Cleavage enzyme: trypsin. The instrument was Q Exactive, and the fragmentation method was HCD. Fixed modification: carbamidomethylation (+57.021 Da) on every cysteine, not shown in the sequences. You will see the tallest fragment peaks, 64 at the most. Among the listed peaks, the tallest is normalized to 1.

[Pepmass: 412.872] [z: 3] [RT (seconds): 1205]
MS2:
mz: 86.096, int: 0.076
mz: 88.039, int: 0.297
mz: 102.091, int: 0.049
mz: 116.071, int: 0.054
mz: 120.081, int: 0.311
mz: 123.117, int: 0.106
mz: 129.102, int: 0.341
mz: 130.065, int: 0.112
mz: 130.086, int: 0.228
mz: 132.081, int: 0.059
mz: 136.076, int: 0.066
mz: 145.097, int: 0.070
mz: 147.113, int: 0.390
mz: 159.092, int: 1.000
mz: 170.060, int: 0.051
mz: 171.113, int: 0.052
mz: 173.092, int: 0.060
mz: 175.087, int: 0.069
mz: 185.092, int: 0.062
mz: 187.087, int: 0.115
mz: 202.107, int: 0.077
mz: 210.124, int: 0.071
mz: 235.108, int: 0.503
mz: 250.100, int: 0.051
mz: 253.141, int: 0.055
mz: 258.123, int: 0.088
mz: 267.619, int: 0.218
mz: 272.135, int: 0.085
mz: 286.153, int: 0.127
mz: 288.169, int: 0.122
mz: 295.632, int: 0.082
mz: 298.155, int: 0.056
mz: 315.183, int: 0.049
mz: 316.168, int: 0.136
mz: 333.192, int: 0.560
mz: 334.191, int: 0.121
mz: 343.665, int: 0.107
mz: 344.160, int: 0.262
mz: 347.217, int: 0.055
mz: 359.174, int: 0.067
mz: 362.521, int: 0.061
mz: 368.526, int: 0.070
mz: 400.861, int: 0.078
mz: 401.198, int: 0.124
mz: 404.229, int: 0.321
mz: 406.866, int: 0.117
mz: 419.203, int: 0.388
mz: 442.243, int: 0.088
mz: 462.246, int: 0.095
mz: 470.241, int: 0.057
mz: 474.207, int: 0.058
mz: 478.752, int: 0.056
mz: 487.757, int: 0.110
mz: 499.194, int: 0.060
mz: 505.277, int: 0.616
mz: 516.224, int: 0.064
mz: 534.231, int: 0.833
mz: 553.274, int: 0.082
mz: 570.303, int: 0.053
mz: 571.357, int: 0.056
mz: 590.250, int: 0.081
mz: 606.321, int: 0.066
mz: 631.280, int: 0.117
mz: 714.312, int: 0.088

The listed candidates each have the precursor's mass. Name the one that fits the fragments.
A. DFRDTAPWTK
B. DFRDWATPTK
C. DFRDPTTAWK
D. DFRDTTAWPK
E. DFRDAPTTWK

DFRDPTTAWK, labeled C.

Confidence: 99%
Fragment ions: {"147.113": "y1", "333.192": "y2", "404.229": "y3", "505.277": "y4", "253.141": "y4++", "606.321": "y5", "487.757": "y8++", "419.203": "b3", "534.231": "b4", "267.619": "b4++", "631.280": "b5", "129.102": "y1-H2O", "130.086": "y1-NH3", "315.183": "y2-H2O", "316.168": "y2-NH3", "478.752": "y8-H2O++", "516.224": "b4-H2O", "88.039": "a1", "235.108": "a2", "406.866": "precursor-H2O+++", "145.097": "int TA-CO", "173.092": "int TA", "258.123": "int AW", "272.135": "int RD", "120.081": "F immonium", "159.092": "W immonium"}